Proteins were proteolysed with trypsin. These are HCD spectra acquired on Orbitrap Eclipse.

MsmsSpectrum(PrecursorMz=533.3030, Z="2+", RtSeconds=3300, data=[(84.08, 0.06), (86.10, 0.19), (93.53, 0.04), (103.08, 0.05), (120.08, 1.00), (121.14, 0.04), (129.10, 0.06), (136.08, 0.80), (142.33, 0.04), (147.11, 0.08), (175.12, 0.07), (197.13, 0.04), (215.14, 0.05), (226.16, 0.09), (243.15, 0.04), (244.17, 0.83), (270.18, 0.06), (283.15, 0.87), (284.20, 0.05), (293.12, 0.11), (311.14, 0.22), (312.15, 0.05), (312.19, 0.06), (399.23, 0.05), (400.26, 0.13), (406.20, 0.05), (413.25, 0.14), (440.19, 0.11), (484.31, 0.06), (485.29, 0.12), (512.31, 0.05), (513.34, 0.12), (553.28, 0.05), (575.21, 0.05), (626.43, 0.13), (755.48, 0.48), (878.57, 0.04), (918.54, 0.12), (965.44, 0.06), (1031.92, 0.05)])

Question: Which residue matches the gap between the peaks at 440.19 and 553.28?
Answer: The spacing of 113.09 matches leucine or isoleucine (L/I), whose residue mass is 113.08.

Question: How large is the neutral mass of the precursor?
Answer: Result 1064.591 Da; calc: (m/z − 1.00728) × 2.

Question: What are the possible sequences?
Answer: FYEILGVPK 0.99

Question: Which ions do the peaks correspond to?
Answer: 84.08 -> immonium K-NH3; 86.10 -> immonium L/I; 120.08 -> immonium F; 129.10 -> y1-H2O; 136.08 -> immonium Y; 147.11 -> y1; 197.13 -> internal VP; 226.16 -> y2-H2O; 244.17 -> y2; 270.18 -> internal LGV; 283.15 -> a2; 293.12 -> internal YE; 311.14 -> b2; 400.26 -> y4; 406.20 -> internal YEI; 413.25 -> internal EILG; 440.19 -> b3; 513.34 -> y5; 553.28 -> b4; 626.43 -> y6; 755.48 -> y7; 918.54 -> y8

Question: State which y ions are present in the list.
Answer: y1, y2, y4, y5, y6, y7 and y8.

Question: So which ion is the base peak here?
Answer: That's immonium F at m/z 120.08, in other words the immonium ion of phenylalanine.

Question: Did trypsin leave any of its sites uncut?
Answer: Missed sites: 0.

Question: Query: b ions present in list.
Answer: b2, b3 and b4.